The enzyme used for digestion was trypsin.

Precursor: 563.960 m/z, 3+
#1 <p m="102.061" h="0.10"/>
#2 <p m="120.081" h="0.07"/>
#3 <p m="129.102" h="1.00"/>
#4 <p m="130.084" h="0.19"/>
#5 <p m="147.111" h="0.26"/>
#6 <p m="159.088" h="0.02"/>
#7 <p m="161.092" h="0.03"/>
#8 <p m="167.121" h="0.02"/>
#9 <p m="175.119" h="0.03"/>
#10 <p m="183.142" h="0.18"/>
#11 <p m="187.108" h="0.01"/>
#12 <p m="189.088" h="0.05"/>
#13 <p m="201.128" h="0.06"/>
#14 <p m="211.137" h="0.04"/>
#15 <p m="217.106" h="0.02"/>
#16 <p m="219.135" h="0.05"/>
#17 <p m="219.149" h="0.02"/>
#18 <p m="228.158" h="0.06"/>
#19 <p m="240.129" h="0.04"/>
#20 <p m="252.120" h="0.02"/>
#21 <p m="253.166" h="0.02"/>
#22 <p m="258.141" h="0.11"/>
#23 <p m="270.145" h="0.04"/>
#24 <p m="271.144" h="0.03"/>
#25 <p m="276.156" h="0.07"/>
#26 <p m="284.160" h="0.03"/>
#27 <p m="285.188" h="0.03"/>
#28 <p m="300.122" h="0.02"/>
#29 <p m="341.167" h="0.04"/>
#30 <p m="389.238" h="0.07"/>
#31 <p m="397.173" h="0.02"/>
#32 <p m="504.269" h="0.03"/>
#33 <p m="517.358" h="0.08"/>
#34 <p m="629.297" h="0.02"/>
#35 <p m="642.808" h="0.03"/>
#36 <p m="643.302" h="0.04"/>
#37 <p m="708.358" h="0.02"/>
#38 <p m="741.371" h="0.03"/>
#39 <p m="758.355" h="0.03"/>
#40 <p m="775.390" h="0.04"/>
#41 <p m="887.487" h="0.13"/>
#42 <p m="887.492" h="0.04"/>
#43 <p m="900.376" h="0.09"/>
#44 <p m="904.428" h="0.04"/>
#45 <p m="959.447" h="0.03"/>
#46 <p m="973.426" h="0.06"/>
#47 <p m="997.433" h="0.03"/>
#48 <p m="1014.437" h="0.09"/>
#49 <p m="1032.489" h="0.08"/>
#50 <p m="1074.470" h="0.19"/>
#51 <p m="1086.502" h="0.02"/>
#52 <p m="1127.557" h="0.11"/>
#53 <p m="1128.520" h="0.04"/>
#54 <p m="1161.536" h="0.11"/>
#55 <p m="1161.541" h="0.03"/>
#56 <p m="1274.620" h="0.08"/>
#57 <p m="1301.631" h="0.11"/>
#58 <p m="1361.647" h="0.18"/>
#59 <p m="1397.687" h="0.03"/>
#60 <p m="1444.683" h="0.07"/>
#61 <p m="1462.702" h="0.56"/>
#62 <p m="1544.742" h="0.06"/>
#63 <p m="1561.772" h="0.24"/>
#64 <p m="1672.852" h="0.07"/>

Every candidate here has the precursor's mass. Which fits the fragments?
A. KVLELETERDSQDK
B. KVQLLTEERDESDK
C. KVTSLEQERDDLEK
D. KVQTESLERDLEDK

Candidate C. Match counts for b and y ions: 3 for A, 3 for B, 13 for C and 6 for D.

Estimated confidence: almost certain, 99%
Peak assignments:
y1-H2O	129.102
y1-NH3	130.084
y1	147.111
int. TS-CO	161.092
int. TS	189.088
y2-H2O	258.141
y2	276.156
y3	389.238
y4	504.269
y10-NH3(2+)	629.297
b11-NH3(2+)	642.808
y6-NH3	758.355
y6	775.390
y7	904.428
y8	1032.489
y9	1161.536
y10	1274.620
b11	1301.631
y11	1361.647
b12-NH3	1397.687
y12-H2O	1444.683
y12	1462.702
y13-NH3	1544.742
y13	1561.772